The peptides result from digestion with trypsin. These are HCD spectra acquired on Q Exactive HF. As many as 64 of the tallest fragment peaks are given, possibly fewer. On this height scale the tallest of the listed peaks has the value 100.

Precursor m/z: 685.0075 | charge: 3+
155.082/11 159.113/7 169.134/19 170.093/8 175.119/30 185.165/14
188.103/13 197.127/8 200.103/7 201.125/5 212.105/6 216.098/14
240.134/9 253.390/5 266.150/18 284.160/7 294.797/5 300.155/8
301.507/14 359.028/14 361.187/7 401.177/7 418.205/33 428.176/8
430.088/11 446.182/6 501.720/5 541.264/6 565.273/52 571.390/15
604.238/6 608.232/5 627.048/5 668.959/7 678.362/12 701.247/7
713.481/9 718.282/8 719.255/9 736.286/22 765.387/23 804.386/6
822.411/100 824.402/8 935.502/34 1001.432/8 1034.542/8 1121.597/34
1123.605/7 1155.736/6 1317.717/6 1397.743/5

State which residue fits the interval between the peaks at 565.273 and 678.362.
The observed gap, 113.089, agrees with the residue mass of leucine or isoleucine (L/I), 113.084.

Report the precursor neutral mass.
Multiplying (m/z − 1.00728) by 3 gives a neutral mass of 2052.001 Da.

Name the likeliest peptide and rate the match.
GAAGSDYNPVSVIGSLFGGER (very strong, 99%)

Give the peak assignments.
internal PV-CO (169.134); y1 (175.119); internal PV (197.127); b3 (200.103); internal SL (201.125); internal NP (212.105); internal AGS (216.098); internal PVS-H2O (266.150); internal PVS (284.160); y3 (361.187); y4-NH3 (401.177); y4 (418.205); y5 (565.273); b7-H2O (604.238); y6 (678.362); b8-H2O (718.282); b8 (736.286); y7 (765.387); y8 (822.411); y9 (935.502); b11-H2O (1001.432); y11 (1121.597); y13 (1317.717)

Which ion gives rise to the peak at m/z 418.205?
That peak, m/z 418.205, is y4: the last 4 residues (GGER), charge 1+.